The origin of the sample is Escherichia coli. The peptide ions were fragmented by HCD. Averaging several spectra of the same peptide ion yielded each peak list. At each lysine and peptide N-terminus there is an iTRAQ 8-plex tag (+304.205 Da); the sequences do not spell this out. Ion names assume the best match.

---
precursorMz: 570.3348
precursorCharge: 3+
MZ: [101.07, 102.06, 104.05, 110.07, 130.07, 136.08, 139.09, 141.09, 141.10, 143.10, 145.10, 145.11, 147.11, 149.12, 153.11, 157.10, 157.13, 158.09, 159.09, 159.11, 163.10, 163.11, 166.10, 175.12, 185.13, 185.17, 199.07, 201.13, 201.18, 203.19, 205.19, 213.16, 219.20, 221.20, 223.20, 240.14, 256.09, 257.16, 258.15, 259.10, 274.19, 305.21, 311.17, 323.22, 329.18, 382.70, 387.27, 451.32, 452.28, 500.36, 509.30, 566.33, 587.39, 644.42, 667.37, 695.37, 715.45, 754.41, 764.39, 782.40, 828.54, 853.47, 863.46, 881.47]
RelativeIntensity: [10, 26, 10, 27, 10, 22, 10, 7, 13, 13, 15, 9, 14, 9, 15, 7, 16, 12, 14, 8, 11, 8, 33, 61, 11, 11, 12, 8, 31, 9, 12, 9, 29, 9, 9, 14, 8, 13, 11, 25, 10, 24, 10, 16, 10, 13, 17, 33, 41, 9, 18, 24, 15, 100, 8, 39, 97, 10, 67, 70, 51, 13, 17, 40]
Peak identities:
y(1) +R: 175.12
y(2) +V: 274.19
y(3) +I: 387.27
y(4) +I: 500.36
y(5) +S: 587.39
y(6) +G: 644.42
y(7) +A: 715.45
y(8) +L: 828.54
b(1) +F: 452.28
b(2) +G: 509.30
b(3) +G: 566.33
b(4) +E: 695.37
b(5) +S: 782.40
b(6) +V: 881.47
y(1)-NH3: 158.09
y(2)-NH3: 257.16
b(5)-H2O: 764.39
b(6)-H2O: 863.46
a(4): 667.37
a(5): 754.41
a(6): 853.47
int(LA-CO): 157.13
int(LA): 185.13
int(VL-CO): 185.17
int(SI): 201.13
int(VL): 213.16
int(GSI-H2O): 240.14
int(GSI): 258.15
int(LAGS): 329.18
imm E: 102.06
cleaved tag: 305.21
Peptide matches:
1. FGGESVLAGSIIVR [99%]
Formula: C70[13C]7H129N20[15N]O22
Monoisotopic mass: 1707.9826 Da
Species: Escherichia coli
Stretches of unproven order: none